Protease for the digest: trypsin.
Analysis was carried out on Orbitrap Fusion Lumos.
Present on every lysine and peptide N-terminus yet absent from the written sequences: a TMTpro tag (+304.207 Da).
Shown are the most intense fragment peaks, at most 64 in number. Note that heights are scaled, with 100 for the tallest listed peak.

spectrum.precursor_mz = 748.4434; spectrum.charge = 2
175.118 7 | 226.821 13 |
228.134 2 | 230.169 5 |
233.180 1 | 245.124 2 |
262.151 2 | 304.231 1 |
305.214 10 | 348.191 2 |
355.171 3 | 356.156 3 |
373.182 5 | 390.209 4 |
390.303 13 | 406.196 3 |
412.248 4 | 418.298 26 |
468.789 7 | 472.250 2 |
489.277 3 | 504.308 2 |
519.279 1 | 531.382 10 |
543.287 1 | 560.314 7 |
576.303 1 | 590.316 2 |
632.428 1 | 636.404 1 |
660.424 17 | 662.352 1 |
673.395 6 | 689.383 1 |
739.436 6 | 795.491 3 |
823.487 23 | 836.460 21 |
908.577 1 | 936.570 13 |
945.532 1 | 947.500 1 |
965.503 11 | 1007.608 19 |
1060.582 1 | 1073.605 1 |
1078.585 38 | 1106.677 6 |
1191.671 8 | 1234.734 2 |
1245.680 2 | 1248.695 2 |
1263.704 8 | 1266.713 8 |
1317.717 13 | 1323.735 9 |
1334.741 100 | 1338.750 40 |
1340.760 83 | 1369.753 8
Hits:
1) ILEYLAVQSR (0.99)
Chemical formula: C62[13C]7H115N15[15N]2O19; Calculated monoisotopic mass: 1494.8731 Da; Precursor mass error: -0.5 ppm; Intensity explained: 45%
Peak assignments:
1078.585,y9
418.298,b1
823.487,b4
836.460,y7
1007.608,b6
660.424,b3
936.570,b5
390.303,a1
965.503,y8
531.382,b2
305.214,tag ion
175.118,y1
560.314,y5
1106.677,b7
673.395,y6
739.436,precursor-H2O 2+
373.182,y3-NH3
390.209,y3
489.277,y4
795.491,a4
406.196,LEY internal
348.191,YLA internal
245.124,y2-NH3
472.250,y4-NH3
262.151,y2
1234.734,b8
228.134,VQ internal
519.279,LEYL internal
947.500,y8-H2O
543.287,y5-NH3
1060.582,y9-H2O
632.428,a3
908.577,a5